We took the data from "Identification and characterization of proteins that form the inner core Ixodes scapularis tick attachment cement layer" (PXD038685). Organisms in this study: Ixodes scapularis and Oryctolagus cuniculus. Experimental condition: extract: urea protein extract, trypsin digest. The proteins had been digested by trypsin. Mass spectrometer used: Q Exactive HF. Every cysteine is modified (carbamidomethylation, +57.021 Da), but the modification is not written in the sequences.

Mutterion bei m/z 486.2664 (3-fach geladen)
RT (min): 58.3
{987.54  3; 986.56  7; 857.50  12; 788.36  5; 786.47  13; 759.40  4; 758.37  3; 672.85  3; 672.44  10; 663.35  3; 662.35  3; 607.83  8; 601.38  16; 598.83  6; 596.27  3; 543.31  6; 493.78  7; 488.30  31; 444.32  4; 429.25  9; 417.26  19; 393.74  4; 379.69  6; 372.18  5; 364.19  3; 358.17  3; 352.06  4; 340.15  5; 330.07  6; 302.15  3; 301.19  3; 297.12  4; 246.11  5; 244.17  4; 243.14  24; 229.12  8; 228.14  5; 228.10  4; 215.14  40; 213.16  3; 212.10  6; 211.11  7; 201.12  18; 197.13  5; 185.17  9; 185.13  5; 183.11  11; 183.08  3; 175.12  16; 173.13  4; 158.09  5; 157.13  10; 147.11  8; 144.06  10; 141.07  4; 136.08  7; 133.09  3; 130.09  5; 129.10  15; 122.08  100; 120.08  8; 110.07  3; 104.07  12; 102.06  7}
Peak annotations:
175.12  y1
417.26  y4
488.30  y5
601.38  y6
301.19  y6++
786.47  y8
393.74  y8++
857.50  y9
429.25  y9++
986.56  y10
493.78  y10++
543.31  y11++
607.83  y12++
243.14  b2
372.18  b3
158.09  y1-NH3
598.83  y12-H2O++
663.35  y13-H2O++
215.14  a2
340.15  internal EEV-H2O
358.17  internal EEV
102.06  immonium E
Peptide matches: {"LEEVEANALAGGKR": "99%"}
Elemental formula: C61H105N19O22
Precursor mass error: +6.3 ppm
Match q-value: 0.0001